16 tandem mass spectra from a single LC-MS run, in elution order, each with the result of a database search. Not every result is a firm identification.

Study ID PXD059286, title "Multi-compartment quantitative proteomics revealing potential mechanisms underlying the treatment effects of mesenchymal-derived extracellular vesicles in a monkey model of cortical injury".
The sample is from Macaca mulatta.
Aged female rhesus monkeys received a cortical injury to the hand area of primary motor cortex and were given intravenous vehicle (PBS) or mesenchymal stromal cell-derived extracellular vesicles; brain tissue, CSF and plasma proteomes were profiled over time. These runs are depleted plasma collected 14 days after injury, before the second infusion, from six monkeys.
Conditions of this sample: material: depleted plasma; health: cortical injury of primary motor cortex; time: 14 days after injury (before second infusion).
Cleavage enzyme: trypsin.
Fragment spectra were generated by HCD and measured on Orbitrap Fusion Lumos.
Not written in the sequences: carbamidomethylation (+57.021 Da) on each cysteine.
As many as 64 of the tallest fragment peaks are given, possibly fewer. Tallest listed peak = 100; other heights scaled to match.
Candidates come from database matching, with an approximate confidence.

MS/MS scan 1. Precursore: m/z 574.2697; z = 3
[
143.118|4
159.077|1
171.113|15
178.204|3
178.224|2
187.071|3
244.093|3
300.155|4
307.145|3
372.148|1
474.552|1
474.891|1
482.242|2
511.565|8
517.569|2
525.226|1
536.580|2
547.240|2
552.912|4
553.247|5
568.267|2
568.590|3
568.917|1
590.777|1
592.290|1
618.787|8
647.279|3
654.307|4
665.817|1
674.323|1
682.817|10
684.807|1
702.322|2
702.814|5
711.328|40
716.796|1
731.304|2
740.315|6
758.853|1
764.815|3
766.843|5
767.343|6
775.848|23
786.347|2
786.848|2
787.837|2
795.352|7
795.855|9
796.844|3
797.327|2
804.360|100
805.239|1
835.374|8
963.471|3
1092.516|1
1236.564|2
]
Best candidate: not identified

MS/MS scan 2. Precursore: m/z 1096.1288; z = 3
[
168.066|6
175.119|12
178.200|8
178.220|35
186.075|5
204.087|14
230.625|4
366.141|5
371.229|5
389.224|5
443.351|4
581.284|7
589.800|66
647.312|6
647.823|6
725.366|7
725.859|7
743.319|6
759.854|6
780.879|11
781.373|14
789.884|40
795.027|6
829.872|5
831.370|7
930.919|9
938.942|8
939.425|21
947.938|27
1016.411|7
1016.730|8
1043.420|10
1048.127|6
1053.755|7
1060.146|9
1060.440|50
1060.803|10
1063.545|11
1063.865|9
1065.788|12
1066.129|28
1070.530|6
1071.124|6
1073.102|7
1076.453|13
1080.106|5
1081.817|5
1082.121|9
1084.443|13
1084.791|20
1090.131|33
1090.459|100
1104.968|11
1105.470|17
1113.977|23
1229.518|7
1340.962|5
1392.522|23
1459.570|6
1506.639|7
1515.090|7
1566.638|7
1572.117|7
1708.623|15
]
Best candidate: none found

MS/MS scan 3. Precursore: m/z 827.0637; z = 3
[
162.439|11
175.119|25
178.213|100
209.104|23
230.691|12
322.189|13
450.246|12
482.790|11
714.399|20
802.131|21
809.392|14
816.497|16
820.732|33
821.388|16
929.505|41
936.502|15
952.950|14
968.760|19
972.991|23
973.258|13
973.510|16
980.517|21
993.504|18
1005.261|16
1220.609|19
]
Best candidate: not identified

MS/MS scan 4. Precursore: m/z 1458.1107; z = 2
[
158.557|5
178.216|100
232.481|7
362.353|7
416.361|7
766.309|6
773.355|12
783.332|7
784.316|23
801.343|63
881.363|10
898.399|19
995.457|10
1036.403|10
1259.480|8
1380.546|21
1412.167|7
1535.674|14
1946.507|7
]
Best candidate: QRQCNNPPPQNGGSPCSGPASETLDCS - tentative
Labelled peaks: 773.36 a6, 783.33 b6-18, 784.32 b6-17, 801.34 b6, 881.36 b7-17, 898.40 b7, 995.46 b8, 1380.55 y13, 1535.67 b14

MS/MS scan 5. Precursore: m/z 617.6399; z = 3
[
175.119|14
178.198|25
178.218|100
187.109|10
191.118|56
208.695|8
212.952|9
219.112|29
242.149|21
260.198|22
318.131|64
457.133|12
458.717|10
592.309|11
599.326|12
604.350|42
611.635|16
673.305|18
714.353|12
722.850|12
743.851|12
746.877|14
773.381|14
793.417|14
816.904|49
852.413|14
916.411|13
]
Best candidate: FASTFDKNFHCHVLK - good
Theoretical neutral mass: 1849.8934 Da
Labelled peaks: 191.12 a2, 219.11 b2, 260.20 y2, 611.64 prec-18(3+), 714.35 y11-17(2+), 722.85 y11(2+), 773.38 y12(2+), 793.42 y6, 816.90 y13(2+), 852.41 y14(2+)

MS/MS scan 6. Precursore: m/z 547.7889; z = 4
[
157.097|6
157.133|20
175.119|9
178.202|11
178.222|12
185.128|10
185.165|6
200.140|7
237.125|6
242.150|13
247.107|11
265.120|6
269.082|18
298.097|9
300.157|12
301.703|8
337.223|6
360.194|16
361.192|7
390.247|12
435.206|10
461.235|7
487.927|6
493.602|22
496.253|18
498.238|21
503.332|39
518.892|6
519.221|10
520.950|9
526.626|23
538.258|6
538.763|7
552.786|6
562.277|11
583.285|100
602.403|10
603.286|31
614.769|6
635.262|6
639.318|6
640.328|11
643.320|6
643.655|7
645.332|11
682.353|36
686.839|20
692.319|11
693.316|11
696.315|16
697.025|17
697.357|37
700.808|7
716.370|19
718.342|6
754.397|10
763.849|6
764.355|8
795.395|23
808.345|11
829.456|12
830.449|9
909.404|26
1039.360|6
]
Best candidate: VGVEHRDQVMKNIVSGYTR - firm
Theoretical neutral mass: 2187.1219 Da
Labelled peaks: 157.10 b2, 175.12 y1, 461.24 b8(2+), 496.25 y4, 583.29 y5, 640.33 b11(2+), 682.35 y6, 697.03 y18(3+), 697.36 b12(2+)

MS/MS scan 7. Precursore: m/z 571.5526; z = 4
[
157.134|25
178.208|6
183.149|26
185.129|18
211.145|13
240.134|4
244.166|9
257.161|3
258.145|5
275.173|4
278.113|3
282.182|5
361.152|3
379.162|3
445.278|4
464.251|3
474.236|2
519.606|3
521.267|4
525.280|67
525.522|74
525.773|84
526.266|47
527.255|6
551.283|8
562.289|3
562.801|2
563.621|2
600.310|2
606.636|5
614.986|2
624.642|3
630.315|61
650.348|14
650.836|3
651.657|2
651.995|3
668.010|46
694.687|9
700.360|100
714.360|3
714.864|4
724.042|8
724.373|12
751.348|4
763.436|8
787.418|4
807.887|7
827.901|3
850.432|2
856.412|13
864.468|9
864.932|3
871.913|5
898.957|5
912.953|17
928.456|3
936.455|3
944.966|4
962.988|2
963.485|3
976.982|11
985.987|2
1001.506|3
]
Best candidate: LAPLAEDMRGNLRGNTEGLQK - good
Theoretical neutral mass: 2282.1801 Da
Labelled peaks: 157.13 a2, 183.15 internal PL-28, 185.13 b2, 211.15 internal PL, 257.16 y2-18, 258.15 y2-17, 275.17 y2, 282.18 b3, 445.28 y4, 525.28 y14(3+), 525.52 y19(4+), 525.77 y19(4+) M+1, 563.62 y15(3+), 606.64 y16(3+), 630.32 y17(3+), 668.01 y18(3+), 700.36 y19(3+), 724.04 y20(3+), 724.37 y20(3+) M+1, 787.42 y14(2+), 936.46 y17-17(2+), 944.97 y17(2+), 1001.51 y18(2+)

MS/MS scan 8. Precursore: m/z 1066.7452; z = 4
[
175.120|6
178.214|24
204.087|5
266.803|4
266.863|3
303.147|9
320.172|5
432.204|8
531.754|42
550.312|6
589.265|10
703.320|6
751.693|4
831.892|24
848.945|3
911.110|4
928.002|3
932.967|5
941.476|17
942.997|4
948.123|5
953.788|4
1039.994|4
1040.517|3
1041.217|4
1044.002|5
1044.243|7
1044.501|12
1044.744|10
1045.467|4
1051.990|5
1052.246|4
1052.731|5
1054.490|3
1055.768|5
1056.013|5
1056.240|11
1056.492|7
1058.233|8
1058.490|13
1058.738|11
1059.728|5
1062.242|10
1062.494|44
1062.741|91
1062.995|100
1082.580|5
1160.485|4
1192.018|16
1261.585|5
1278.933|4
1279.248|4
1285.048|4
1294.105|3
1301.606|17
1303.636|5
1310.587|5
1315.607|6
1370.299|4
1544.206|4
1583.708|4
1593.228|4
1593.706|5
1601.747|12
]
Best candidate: YRYAYLLRPSQFHGEPCNFSDKEVEDCVTNRPCR - good
Theoretical neutral mass: 4262.9473 Da
Labelled peaks: 175.12 y1, 303.15 b2-17, 320.17 b2, 432.20 y3, 531.75 y8(2+), 550.31 b8(2+), 589.27 y9(2+), 703.32 y11(2+), 751.69 b18(3+), 831.89 y13(2+), 932.97 b15-17(2+), 941.48 b15(2+), 953.79 b23(3+), 1045.47 y8-17, 1062.24 prec-18(4+), 1062.49 y8, 1082.58 b8-17, 1160.49 y9-17, 1192.02 y19(2+), 1285.05 y21(2+), 1301.61 b21(2+), 1315.61 y32(3+), 1593.23 b26-17(2+), 1601.75 b26(2+)

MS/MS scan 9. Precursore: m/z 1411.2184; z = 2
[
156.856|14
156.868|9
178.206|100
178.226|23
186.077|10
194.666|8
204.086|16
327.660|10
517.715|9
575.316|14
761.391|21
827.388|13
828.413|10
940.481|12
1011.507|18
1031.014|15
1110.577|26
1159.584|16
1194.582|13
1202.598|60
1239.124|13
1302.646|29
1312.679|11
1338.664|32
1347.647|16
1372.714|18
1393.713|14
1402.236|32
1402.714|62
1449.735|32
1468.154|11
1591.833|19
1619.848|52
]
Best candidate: GRQYQGHLAVTTHGLPCLAWASAQAK - good
Theoretical neutral mass: 2820.4242 Da
Labelled peaks: 575.32 y6, 761.39 y7, 827.39 b7, 940.48 b8, 1011.51 b9, 1031.01 b19(2+), 1110.58 b10, 1159.58 b21(2+), 1194.58 b11-17, 1202.60 y11, 1302.65 b24(2+), 1312.68 b12, 1372.71 y13, 1402.24 prec-18(2+), 1402.71 prec-17(2+), 1449.74 b13, 1619.85 b15

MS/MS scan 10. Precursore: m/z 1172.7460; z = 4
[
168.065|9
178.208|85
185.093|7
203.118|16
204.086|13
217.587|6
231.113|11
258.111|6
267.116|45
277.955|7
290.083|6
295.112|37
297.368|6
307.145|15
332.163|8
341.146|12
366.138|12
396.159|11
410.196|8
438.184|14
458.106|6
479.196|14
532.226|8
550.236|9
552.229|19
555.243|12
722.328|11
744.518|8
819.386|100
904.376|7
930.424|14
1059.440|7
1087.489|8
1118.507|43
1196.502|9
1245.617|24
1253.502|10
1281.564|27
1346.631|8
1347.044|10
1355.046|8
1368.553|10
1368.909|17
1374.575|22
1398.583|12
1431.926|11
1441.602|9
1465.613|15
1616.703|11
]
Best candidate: M[+15.9949]FTTAPDQVDKEDEDFQESNKMHSMNGFMYGNQPGLNMCK - good
Theoretical neutral mass: 4686.9528 Da
Labelled peaks: 231.11 b2-64, 258.11 internal QE, 267.12 a2, 295.11 b2, 307.15 y2, 332.16 b3-64, 341.15 internal PDQ, 396.16 b3, 410.20 y7(2+), 438.18 y3, 479.20 b4-18, 550.24 b5-18, 552.23 y4, 555.24 internal PDQVD, 722.33 y6, 819.39 y7, 930.42 y8-17, 1118.51 y10, 1281.56 y11, 1616.70 y14

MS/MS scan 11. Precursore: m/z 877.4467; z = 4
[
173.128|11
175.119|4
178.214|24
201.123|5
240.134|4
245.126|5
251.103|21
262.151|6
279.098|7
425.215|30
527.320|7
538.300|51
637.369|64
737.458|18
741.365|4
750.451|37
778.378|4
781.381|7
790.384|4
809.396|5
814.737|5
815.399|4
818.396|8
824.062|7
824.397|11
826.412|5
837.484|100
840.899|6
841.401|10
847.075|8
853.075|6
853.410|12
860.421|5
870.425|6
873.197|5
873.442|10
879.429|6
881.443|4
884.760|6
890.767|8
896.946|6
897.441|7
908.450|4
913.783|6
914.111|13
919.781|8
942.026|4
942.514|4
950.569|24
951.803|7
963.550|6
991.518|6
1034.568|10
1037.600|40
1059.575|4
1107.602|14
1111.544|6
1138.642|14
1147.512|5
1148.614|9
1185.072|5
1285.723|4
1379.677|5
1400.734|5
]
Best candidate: unidentified

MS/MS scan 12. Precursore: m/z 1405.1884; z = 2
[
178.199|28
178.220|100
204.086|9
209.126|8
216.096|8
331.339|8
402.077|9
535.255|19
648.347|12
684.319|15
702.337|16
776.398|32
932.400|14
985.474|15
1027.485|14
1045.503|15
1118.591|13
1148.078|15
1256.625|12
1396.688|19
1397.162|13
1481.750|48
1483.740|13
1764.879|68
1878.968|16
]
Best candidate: SGAQATWTELPWPHEKVDGALCVEK - good
Theoretical neutral mass: 2808.3541 Da
Labelled peaks: 216.10 b3, 535.26 y4, 648.35 y5, 684.32 b7-18, 776.40 y7, 932.40 b9, 1027.49 b10-18, 1045.50 b10, 1118.59 y10, 1396.69 prec-17(2+), 1481.75 y13, 1764.88 y15

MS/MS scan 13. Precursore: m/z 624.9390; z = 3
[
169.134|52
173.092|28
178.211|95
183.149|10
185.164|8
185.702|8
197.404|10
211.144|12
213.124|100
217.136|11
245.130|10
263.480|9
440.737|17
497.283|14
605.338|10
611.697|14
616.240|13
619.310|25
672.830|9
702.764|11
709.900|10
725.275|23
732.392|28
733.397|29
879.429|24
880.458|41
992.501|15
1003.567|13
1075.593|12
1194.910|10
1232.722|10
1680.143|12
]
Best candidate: unknown

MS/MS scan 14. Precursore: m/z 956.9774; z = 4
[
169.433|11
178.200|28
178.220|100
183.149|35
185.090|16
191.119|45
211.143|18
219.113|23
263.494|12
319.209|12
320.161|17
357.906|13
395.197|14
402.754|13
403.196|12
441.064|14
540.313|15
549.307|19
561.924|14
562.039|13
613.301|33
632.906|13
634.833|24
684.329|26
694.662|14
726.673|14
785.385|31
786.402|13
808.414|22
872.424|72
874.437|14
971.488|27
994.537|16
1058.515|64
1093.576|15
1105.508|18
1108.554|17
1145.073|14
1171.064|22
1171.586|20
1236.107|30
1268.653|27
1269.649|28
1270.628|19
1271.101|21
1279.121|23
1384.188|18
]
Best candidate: FATTFYQHLADSKNDKDNIFLSPLSVSTAFAM[+15.9949]TK - good
Theoretical neutral mass: 3823.8767 Da
Labelled peaks: 183.15 internal PL-28, 185.09 internal SP, 191.12 a2, 211.14 internal PL, 219.11 b2, 320.16 b3, 395.20 y3, 403.20 b4-18, 613.30 y5, 634.83 y12(2+), 684.33 y6, 785.39 y7, 808.41 y15(2+), 872.42 y8, 971.49 y9, 1058.52 y10, 1105.51 b19(2+), 1171.59 y11, 1268.65 y12, 1269.65 y12 M+1, 1270.63 b22-17(2+), 1279.12 b22(2+), 1384.19 b24(2+)

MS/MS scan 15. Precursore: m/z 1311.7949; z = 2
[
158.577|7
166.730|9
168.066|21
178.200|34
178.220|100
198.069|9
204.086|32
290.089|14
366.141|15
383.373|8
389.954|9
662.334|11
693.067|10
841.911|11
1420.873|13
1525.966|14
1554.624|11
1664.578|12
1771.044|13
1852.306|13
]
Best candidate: unidentified

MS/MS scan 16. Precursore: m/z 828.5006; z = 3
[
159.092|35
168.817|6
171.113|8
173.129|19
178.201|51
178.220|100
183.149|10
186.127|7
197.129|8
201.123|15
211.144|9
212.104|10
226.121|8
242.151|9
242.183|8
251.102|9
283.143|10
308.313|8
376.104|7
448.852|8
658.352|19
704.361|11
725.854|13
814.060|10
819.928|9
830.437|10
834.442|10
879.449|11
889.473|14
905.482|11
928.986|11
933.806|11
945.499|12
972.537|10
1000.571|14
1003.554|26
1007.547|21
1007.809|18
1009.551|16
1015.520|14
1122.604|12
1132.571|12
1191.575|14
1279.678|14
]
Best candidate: no reliable match